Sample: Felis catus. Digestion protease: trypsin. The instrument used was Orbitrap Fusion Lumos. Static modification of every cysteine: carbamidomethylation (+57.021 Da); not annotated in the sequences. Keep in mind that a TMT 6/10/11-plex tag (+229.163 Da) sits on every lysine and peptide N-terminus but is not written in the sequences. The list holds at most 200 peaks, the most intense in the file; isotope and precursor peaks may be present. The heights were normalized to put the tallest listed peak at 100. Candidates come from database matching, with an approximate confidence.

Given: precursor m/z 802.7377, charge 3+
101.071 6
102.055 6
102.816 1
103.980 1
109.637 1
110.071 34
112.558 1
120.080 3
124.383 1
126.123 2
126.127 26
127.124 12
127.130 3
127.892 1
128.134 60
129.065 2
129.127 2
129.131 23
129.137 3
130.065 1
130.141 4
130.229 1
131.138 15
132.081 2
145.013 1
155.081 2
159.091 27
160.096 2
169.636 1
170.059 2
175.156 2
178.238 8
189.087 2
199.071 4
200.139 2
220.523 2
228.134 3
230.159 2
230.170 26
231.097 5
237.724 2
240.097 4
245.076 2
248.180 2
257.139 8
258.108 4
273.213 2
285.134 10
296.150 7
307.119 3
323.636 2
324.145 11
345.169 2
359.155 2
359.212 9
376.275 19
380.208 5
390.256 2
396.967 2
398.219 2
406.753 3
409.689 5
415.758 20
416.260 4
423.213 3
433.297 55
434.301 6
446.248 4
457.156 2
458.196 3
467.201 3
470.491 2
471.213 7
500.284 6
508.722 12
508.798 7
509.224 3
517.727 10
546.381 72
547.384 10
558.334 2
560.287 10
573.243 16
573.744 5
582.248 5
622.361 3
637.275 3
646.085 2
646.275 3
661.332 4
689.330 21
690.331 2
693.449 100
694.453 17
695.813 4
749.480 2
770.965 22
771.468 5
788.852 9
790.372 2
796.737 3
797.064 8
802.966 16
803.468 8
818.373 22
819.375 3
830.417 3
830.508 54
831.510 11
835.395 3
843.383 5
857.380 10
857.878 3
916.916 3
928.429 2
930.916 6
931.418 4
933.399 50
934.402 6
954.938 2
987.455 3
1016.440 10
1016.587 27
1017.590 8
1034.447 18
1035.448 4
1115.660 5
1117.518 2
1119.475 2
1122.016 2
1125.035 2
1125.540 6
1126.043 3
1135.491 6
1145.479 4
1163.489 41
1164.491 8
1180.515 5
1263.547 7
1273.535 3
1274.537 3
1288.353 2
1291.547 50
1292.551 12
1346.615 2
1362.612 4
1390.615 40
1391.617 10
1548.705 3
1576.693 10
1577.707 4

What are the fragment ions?
y4+ 693.449, y3+ 546.381, reporter 128.134, y2+ 433.297, y5+ 830.508, b6+ 933.399, b9+ 1291.547, b8+ 1163.489, b10+ 1390.615, Imm-H 110.071, Imm-W 159.091, y6+ 1016.587, reporter 126.127, cleaved tag 230.170, reporter 129.131, b5+ 818.373, b4+ 689.330, y5++ 415.758, y1+ 376.275, b7+ 1034.447, y4+ iso1 694.453, reporter 131.138, reporter 127.124, b9+ iso1 1292.551, int WH 324.145, y5+ iso1 831.510, int HF 285.134, b11+ 1576.693, b10+ iso1 1391.617, b3+ 560.287, b7-H2O+ 1016.440, b12++ 857.380, y3+ iso1 547.384, b1+ 359.212, prec-NH3+++ 797.064, int HF-CO 257.139, b8+ iso1 1164.491, y6+ iso1 1017.590, a9+ 1263.547, int WH-CO 296.150, y6++ 508.798, int WHF 471.213, b6+ iso1 934.402, b13++ 930.916, a8+ 1135.491, Imm-E 102.055, Imm-Q 101.071, y2+ iso1 434.301, y6-NH3++ 500.284, y7+ 1115.660, int TE 231.097, b7+ iso1 1035.448, b8-H2O+ 1145.479, y5++ iso1 416.260, a4+ 661.332, int EQ 258.108, reporter 130.141, b11+ iso1 1577.707, b2+ 446.248, int EQ-H2O 240.097, b13++ iso1 931.418, b9-H2O+ 1273.535, reporter 129.137, b9-H2O+ iso1 1274.537, b14++ 987.455, b12++ iso1 857.878, b5+ iso1 819.375, int VWH 423.213, int QV 228.134, Imm-F 120.080, reporter 127.130, y8++ 622.361, prec-H2O+++ 796.737, a11+ 1548.705, b4+ iso1 690.331, reporter 126.123, int HFL 398.219, y7++ 558.334, int TEQ 359.155, a5+ 790.372, reporter 129.127, Imm-W iso1 160.096, int QV-CO 200.139, int ED 245.076

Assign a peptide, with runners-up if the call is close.
ESNEEDTEQVWHFLGK (confident, 99%)

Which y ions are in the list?
y1, y2, y3, y4, y5, y6, y7 and y8.

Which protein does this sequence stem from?
inorganic diphosphatase (PPA2, A0ABI7ZF46), residues 327 to 342.

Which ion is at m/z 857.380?
Ion b12++ is the peak at m/z 857.380: the first 12 residues (ESNEEDTEQVWH), charge 2+.

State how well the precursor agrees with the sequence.
Calculated m/z 802.7374 implies an error of +0.3 ppm.